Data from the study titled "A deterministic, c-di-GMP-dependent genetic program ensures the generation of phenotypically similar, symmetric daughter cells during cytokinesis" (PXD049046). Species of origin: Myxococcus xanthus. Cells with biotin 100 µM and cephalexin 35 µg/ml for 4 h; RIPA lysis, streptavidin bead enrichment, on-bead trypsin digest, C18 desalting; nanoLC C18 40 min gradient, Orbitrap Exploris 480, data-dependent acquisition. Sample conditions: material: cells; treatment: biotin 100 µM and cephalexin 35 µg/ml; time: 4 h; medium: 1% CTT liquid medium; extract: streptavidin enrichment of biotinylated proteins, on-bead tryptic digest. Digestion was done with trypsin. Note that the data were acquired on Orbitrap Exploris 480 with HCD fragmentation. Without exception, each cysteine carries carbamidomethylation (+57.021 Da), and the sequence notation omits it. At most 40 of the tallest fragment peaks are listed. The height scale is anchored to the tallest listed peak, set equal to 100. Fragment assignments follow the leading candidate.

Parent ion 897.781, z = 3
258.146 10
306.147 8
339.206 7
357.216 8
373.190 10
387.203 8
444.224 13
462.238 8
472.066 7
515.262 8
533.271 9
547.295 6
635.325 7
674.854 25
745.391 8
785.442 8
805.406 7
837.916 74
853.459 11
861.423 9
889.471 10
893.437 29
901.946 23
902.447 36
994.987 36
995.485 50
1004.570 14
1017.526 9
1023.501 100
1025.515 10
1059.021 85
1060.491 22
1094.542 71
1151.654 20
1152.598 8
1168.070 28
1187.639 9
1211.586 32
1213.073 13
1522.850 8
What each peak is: y3 = 387.203, y5 = 635.325, y7 = 861.423, y11 2+ = 674.854, y14 2+ = 837.916, y15 2+ = 901.946, y16 2+ = 994.987, y17 2+ = 1023.501, y18 2+ = 1059.021, y19 2+ = 1094.542, y20 2+ = 1168.070, y21 2+ = 1211.586, b4 = 357.216, b9 = 889.471, b10 = 1017.526, y15-NH3 2+ = 893.437, b4-H2O = 339.206, GIS internal = 258.146, SFA internal = 306.147, y15 2+ M+1 = 902.447, y16 2+ M+1 = 995.485
ID: VGISFAAGWQPNDFALRPETFPDR, 0.99
Elemental formula: C124H179N33O35; Monoisotopic mass: 2690.3241 Da; From protein: LLM class flavin-dependent oxidoreductase (HNV28_05045, A0A7Y4MPU2); Organism: Myxococcus xanthus; Observed mass: 2690.321 Da; Stretches of unproven order: V1-I3, P11-D13, F14-R17, P18-E19, T20-F21, P22-R24